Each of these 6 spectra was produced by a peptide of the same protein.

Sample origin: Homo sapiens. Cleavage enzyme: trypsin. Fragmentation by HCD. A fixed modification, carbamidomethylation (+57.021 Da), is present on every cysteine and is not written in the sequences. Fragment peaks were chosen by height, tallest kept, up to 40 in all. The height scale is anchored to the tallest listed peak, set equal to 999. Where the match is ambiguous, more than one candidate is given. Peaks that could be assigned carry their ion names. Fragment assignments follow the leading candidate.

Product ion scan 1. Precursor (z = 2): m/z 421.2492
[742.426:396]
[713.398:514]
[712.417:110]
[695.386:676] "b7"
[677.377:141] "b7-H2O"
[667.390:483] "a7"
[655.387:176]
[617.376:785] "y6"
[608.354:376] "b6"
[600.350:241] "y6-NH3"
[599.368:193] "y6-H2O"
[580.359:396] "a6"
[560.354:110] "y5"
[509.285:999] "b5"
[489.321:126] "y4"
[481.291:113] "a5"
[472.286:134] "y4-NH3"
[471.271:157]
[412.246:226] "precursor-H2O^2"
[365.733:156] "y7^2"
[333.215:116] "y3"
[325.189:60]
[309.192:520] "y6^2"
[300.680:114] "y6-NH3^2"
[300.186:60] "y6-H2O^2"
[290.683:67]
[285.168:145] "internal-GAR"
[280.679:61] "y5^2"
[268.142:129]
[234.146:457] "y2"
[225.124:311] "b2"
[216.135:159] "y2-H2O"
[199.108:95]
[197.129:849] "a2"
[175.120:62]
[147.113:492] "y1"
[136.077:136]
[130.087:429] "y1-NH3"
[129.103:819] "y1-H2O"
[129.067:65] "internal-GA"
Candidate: (-17.03)-QLGARVSK 99%

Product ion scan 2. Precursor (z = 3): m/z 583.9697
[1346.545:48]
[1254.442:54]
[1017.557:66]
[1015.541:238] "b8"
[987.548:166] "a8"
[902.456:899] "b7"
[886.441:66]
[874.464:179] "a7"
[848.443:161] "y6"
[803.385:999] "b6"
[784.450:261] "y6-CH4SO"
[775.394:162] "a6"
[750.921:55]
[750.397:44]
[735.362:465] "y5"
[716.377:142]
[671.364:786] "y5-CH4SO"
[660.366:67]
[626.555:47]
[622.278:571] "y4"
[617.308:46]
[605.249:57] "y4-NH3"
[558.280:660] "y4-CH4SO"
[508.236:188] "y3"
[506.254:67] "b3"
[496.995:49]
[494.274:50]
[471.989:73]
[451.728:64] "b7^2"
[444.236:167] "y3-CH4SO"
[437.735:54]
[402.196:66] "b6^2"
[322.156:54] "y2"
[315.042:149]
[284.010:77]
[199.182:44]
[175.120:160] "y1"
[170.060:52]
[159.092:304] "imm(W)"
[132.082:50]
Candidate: WYRAPEVILNWM(+15.99)R 99%

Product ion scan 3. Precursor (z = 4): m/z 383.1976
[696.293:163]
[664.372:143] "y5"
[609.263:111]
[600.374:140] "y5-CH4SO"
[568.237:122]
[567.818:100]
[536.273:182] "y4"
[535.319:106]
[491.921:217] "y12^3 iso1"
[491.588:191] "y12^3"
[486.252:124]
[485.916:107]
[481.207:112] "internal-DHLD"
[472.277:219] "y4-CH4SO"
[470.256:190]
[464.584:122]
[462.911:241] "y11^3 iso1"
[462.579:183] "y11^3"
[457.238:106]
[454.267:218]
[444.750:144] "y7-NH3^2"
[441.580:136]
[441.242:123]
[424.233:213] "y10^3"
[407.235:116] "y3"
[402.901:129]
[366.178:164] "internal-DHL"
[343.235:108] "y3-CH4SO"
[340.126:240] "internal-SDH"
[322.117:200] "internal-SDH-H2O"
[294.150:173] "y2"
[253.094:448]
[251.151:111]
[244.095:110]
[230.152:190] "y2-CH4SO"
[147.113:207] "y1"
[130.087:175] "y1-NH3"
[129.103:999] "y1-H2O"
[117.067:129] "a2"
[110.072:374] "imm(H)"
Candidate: GSDHLDQLKEIM(+15.99)K 99%

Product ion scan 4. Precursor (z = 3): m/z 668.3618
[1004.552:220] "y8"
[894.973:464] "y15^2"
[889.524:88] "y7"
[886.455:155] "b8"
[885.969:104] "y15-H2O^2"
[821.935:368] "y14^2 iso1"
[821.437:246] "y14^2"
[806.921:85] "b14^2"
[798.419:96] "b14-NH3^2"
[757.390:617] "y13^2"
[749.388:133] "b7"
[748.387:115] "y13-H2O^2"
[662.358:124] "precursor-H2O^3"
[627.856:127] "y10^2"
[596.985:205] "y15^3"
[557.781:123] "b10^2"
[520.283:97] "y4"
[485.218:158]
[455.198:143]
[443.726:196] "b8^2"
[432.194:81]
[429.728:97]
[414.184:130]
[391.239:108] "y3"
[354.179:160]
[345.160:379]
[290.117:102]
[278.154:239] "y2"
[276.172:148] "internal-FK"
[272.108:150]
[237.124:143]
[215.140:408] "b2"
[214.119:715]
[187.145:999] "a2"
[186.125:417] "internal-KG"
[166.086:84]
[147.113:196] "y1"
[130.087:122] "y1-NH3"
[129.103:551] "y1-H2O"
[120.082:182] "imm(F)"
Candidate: TLFKGSDHLDQLKEIMK 99%

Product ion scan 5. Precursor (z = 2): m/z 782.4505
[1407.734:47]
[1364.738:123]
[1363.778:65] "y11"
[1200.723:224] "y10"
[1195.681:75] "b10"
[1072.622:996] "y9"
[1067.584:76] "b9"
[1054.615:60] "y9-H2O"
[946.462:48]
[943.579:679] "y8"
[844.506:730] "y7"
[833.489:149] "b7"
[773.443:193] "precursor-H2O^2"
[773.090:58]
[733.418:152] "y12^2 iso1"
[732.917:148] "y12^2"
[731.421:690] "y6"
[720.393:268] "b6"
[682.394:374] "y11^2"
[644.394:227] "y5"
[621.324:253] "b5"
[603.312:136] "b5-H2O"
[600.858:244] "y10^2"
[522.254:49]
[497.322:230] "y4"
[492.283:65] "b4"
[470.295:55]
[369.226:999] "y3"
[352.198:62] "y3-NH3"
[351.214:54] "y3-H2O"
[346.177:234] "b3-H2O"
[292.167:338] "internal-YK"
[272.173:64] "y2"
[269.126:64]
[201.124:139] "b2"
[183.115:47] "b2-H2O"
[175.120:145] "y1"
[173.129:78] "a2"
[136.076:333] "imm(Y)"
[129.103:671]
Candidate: VTYKEVLSFKPPR 99%

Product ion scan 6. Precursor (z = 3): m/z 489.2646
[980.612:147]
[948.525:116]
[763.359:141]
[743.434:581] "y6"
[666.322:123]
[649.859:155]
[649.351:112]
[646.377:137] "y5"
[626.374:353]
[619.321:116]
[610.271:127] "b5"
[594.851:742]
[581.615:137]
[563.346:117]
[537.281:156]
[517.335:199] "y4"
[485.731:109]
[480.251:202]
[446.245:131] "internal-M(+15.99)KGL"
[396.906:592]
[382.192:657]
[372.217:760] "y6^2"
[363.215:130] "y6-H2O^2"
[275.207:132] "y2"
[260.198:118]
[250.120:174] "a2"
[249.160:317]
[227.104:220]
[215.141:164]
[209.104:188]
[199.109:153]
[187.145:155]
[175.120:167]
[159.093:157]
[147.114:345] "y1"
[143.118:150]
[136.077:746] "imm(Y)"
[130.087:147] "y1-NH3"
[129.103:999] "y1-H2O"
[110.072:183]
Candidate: NYM(+15.99)KGLPELEKK 99%

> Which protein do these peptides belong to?
Mitogen-activated protein kinase 12 (MAPK12, P53778).

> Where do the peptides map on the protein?
WYRAPEVILNWMR (190-202), TLFKGSDHLDQLKEIMK (224-240), GSDHLDQLKEIMK (228-240), NYMKGLPELEKK (260-271), VTYKEVLSFKPPR (343-355), QLGARVSK (356-363).

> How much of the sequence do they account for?
17%, that is 63 of 367 residues.